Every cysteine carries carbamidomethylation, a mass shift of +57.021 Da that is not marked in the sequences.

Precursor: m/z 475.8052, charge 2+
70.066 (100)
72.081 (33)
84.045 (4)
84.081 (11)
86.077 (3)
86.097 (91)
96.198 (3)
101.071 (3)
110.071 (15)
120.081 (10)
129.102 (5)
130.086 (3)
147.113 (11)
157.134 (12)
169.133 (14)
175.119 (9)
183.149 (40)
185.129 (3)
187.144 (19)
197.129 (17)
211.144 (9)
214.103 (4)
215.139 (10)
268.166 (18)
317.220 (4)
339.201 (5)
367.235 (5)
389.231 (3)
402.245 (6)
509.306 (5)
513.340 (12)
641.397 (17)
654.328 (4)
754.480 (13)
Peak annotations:
- imm P, 70.066
- imm V, 72.081
- imm K-NH3, 84.081
- imm L/I, 86.097
- y1-H2O+, 129.102
- y1-NH3+, 130.086
- y1+, 147.113
- a2+, 169.133
- int. PL-CO, 183.149
- b2+, 197.129
- int. PL, 211.144
- int. PLG, 268.166
- y3+, 317.220
- int. PLGA, 339.201
- b4+, 367.235
- y5+, 513.340
- y7+, 641.397
- y8+, 754.480
Match: VPLGAPVAVK
Certainty: 99%
Modified residues: none; Theoretical neutral mass: 949.5961 Da; Precursor error: -0.2 ppm; Matched intensity: 79%; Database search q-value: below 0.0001

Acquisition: Taxon: Microbacterium sp. LEw-1055. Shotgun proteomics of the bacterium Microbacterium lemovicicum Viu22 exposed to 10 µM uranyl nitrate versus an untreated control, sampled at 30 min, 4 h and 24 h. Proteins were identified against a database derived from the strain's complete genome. Conditions of this sample: strain: Viu22. The protease used was trypsin. Run on Q Exactive HF.